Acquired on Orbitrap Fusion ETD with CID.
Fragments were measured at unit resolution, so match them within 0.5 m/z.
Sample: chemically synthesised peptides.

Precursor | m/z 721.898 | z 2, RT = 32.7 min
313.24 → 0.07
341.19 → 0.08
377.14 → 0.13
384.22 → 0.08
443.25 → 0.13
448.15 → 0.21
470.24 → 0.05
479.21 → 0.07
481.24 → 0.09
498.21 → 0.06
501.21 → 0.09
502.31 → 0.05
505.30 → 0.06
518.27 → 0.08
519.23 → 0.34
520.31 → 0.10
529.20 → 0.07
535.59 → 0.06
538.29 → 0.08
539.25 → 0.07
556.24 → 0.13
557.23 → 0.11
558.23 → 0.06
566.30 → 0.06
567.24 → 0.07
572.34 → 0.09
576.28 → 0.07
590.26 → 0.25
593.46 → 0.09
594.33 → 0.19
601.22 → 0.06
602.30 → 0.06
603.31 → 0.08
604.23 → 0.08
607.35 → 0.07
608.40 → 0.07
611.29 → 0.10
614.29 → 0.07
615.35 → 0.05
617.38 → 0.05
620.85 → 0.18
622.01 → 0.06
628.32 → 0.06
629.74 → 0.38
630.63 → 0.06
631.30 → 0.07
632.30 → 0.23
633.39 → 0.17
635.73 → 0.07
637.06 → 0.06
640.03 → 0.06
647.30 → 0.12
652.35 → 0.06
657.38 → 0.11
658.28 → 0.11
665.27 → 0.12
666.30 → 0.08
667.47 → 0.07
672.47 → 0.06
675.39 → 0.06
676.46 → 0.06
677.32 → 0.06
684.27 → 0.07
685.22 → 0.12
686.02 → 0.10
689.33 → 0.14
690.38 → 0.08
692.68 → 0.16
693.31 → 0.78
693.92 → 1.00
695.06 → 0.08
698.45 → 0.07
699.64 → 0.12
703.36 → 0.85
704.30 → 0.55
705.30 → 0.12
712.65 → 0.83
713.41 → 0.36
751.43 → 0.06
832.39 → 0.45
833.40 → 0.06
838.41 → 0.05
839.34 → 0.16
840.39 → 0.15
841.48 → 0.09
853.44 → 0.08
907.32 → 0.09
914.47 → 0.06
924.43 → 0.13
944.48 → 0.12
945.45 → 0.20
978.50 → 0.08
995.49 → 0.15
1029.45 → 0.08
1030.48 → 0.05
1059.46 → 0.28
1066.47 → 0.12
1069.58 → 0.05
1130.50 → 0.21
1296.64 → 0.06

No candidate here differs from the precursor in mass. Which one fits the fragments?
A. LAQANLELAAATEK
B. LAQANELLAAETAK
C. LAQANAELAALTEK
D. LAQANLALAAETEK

Candidate A.

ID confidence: 99%
Fragment annotation: 313.24 [b3]; 377.14 [y3]; 384.22 [b4]; 448.15 [y4]; 470.24 [a5]; 481.24 [b5-NH3]; 498.21 [b5]; 501.21 [y5-H2O]; 519.23 [y5]; 520.31 [y5+i]; 590.26 [y6]; 594.33 [b6-NH3]; 611.29 [b6]; 629.74 [y12^2]; 665.27 [y13^2]; 703.36 [y7]; 712.65 [prec-H2O^2]; 832.39 [y8]; 833.40 [y8+i]; 853.44 [b8]; 924.43 [b9]; 945.45 [y9]; 978.50 [b10-NH3]; 995.49 [b10]; 1059.46 [y10]; 1066.47 [b11]; 1130.50 [y11]; 1296.64 [b13]